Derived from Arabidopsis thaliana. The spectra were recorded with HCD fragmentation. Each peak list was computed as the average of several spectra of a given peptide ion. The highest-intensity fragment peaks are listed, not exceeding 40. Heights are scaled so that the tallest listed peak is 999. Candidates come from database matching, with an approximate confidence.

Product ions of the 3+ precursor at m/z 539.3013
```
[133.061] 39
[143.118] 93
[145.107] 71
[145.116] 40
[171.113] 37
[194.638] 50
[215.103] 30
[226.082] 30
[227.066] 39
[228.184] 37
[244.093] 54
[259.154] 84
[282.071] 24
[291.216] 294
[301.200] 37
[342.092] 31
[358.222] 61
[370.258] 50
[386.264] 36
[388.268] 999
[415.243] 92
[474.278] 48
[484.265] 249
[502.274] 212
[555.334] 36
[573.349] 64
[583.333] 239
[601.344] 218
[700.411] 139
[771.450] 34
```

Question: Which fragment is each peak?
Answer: y1 +K[iTRAQ4plex] at 291.216 | y2 +P at 388.268 | y2 2+ at 194.638 | b1 +[iTRAQ4plex]-N at 259.154 | b2 +V at 358.222 | b3 +G at 415.243 | b4 +S at 502.274 | b5 +V at 601.344 | b6 +V at 700.411 | b7 +A at 771.450 | y2-H2O at 370.258 | b4-H2O at 484.265 | b5-H2O at 583.333 | a4 at 474.278 | a5 at 573.349 | internal VA-CO at 143.118 | internal VA at 171.113 | internal VD at 215.103 | internal DQ at 244.093 | tag ion at 145.107

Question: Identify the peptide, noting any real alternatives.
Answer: [iTRAQ4plex]-NVGSVVAVDQDPK[iTRAQ4plex]
Assignment confidence: very strong

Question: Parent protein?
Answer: Photosystem I reaction center subunit IV A, chloroplastic (PSAE1, Q9S831), residues 99 to 111 (shared; other genes: 1).